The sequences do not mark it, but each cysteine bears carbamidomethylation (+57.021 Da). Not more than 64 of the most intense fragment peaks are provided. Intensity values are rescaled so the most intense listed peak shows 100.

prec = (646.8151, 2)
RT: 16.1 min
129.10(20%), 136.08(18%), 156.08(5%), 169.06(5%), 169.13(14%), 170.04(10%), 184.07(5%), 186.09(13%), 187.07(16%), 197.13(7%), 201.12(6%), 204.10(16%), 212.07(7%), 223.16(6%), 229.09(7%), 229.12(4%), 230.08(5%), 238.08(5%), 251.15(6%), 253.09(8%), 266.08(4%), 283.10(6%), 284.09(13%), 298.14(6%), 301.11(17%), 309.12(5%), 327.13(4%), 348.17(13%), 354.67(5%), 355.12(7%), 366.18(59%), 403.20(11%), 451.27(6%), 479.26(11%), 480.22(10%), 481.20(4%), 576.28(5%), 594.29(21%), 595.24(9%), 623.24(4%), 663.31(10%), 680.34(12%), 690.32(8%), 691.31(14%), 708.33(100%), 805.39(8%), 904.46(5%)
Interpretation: LDHIDNPVANNA (almost certain)
Modifications: none
Precursor error: -0.0 ppm
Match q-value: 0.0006
Measured neutral mass: 1291.616 Da
Stretches of unproven order: L1-D2, A9-N10, N11-A12
Fragment ions:
129.10(20%) "unknown", 136.08(18%) "unknown", 156.08(5%) "unknown", 169.06(5%) "unknown", 169.13(14%) "int. PV-CO", 170.04(10%) "unknown", 184.07(5%) "unknown", 186.09(13%) "y2-H2O", 187.07(16%) "y2-NH3", 197.13(7%) "int. PV", 201.12(6%) "a2", 204.10(16%) "y2", 212.07(7%) "unknown", 223.16(6%) "int. HI-CO", 229.09(7%) "int. NN", 229.12(4%) "b2", 230.08(5%) "int. DN", 238.08(5%) "unknown", 251.15(6%) "int. HI", 253.09(8%) "int. DH", 266.08(4%) "unknown", 283.10(6%) "unknown", 284.09(13%) "unknown", 298.14(6%) "unknown", 301.11(17%) "y3-NH3", 309.12(5%) "unknown", 327.13(4%) "int. DNP", 348.17(13%) "b3-H2O", 354.67(5%) "b6^2", 355.12(7%) "unknown", 366.18(59%) "b3", 403.20(11%) "b7^2", 451.27(6%) "a4", 479.26(11%) "b4", 480.22(10%) "int. HIDN", 481.20(4%) "int. DHID", 576.28(5%) "b5-H2O", 594.29(21%) "b5", 595.24(9%) "unknown", 623.24(4%) "unknown", 663.31(10%) "unknown", 680.34(12%) "a6", 690.32(8%) "b6-H2O", 691.31(14%) "b6-NH3", 708.33(100%) "b6", 805.39(8%) "b7", 904.46(5%) "b8"

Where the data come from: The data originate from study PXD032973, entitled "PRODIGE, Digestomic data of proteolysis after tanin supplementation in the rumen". The sample was prepared from Medicago x varia. Enzyme field: none; sample not digested.